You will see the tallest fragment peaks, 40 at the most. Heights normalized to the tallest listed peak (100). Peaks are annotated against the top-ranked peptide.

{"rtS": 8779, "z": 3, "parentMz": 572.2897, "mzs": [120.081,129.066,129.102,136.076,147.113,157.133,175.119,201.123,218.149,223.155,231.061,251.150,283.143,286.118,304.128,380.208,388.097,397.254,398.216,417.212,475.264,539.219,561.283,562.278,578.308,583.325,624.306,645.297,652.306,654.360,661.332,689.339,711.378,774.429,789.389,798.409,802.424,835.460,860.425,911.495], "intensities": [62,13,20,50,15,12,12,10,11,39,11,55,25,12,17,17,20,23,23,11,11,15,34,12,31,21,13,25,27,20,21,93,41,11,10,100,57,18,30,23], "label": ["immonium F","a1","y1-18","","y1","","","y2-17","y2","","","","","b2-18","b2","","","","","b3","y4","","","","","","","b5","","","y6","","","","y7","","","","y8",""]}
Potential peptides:
  [Acetyl]-NFINNPLAQADWAAK | 85%
PTMs: acetylation on the N-terminus; Precursor error: -0.1 ppm; Matched intensity: 25%; Bonds covered: 9 of 14; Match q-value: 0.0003; From protein: Myosin-9 (Myh9, Q8VDD5); Protein positions: 15-29; Stretches of unproven order: N1-F2, P6-L7, A10-D11, W12-A13

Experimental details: The sample was obtained from Mus musculus. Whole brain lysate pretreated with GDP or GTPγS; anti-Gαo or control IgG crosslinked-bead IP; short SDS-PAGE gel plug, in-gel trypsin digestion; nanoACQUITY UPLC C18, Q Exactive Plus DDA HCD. Experimental condition: material: whole brain lysate immunoprecipitate; treatment: control IgG IP; extract: gel plug in-gel tryptic digest. The digestion used trypsin. Note that the data were acquired on Q Exactive Plus with HCD fragmentation.